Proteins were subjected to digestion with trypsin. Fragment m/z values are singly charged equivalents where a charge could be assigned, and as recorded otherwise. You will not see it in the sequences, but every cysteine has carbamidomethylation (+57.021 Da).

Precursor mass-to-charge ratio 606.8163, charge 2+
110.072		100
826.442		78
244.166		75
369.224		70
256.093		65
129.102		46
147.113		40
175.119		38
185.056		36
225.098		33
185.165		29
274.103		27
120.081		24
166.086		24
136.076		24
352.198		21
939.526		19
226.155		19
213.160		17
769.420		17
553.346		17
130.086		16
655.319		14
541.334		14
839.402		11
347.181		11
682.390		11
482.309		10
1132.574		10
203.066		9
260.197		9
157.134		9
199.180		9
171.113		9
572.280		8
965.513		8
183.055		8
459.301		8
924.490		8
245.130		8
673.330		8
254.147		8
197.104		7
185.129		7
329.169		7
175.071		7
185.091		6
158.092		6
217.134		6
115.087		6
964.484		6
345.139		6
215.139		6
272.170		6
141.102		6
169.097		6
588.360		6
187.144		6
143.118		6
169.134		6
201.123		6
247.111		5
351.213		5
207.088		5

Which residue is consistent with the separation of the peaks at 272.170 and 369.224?
A gap of 97.054 fits proline (P), residue mass 97.053.

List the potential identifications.
DSALGSEALPPR
Certainty: 0.99
Alternatives: -

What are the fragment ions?
y1: 175.119
y2: 272.170
y3: 369.224
y4: 482.309
y5: 553.346
y6: 682.390
y7: 769.420
y8: 826.442
y9: 939.526
b2: 203.066
b3: 274.103
y1-NH3: 158.092
y3-H2O: 351.213
y3-NH3: 352.198
b2-H2O: 185.056
b3-H2O: 256.093
a2: 175.071
int GSEA: 345.139

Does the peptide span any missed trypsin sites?
No, none.